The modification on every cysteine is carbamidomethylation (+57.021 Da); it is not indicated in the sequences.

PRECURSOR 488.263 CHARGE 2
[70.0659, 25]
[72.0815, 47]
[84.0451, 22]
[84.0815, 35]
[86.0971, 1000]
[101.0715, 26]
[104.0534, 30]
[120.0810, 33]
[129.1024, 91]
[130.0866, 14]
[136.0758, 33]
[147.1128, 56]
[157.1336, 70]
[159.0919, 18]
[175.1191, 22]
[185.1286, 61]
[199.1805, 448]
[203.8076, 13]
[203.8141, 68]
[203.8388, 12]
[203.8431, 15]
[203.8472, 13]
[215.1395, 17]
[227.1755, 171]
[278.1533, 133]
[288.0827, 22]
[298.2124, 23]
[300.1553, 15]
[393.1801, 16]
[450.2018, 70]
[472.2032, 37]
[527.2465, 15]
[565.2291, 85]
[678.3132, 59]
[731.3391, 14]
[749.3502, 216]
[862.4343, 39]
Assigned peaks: y1 +K (147.1128), y2 +M (278.1533), y3 +D (393.1801), y4 +G (450.2018), y5 +D (565.2291), y6 +L (678.3132), y7 +A (749.3502), y8 +L (862.4343), b2 +LL (227.1755), b3 +A (298.2124), y1-18 (129.1024), y1-17 (130.0866), y7-18 (731.3391), a2 (199.1805), int LA-28 (157.1336), int LA (185.1286), int DGD (288.0827), int ALD (300.1553), imm. K-17 (84.0815), imm. L/I (86.0971), imm. M (104.0534)
Peptide: LLALDGDMK (0.99)
PTMs: none
Calculated mass: 974.5107 Da
Matched intensity: 86%
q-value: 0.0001
Neutral mass: 974.511 Da
Residues the ladder does not order: none

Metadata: The proteins had been digested by trypsin. Instrument used: Q Exactive.